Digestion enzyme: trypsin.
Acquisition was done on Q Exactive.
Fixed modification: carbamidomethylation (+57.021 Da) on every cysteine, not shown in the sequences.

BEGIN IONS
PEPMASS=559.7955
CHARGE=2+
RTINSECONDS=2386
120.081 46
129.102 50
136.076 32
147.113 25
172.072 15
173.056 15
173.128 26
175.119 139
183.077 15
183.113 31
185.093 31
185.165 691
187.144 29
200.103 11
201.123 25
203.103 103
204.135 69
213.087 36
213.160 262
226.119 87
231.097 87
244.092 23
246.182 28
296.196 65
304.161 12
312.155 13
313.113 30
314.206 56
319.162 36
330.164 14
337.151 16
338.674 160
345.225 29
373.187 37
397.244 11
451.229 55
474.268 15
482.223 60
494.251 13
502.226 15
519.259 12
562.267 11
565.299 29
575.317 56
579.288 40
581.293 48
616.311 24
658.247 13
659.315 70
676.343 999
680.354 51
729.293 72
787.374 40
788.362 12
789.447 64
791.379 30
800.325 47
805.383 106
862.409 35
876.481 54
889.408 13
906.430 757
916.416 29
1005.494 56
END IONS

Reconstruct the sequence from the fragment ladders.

The precursor is at m/z 559.7955, its charge is 2+, and its neutral mass is 1117.576 Da.

The y ions, taken from the C-terminus, build up from water plus a proton (19.018):
y1 175.119: +156.101 = R
y2 304.161: +129.042 = E
y3 451.229: +147.068 = F
y4 579.288: +128.059 = Q
y5 676.343: +97.055 = P
y6 805.383: +129.040 = E
y7 906.430: +101.047 = T
y8 1005.494: +99.064 = V
From the last y ion up to MH+: 113.09 = L/I

b series, reading in from the N-terminus, initial value a proton (1.007):
b2 213.160: +212.153 = a gap that may be L/I + V (this step gives no order)
b3 314.206: +101.046 = T

The sequence assigned to this spectrum is LVTEPQFER, and its computed mass is 1117.577 Da. Telling L from I takes more than these masses.

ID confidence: 0.99
Peak assignments: 175.119 (y1), 304.161 (y2), 451.229 (y3), 579.288 (y4), 676.343 (y5), 338.674 (y5^2), 805.383 (y6), 906.430 (y7), 1005.494 (y8), 213.160 (b2), 314.206 (b3), 659.315 (y5-NH3), 330.164 (y5-NH3^2), 787.374 (y6-H2O), 788.362 (y6-NH3), 889.408 (y7-NH3), 494.251 (y8-H2O^2), 296.196 (b3-H2O), 185.165 (a2), 173.128 (internal VT-CO), 183.113 (internal VT-H2O), 201.123 (internal VT), 203.103 (internal TE-CO), 213.087 (internal TE-H2O), 226.119 (internal PQ), 231.097 (internal TE), 373.187 (internal PQF), 502.226 (internal EPQF), 120.081 (Imm-F)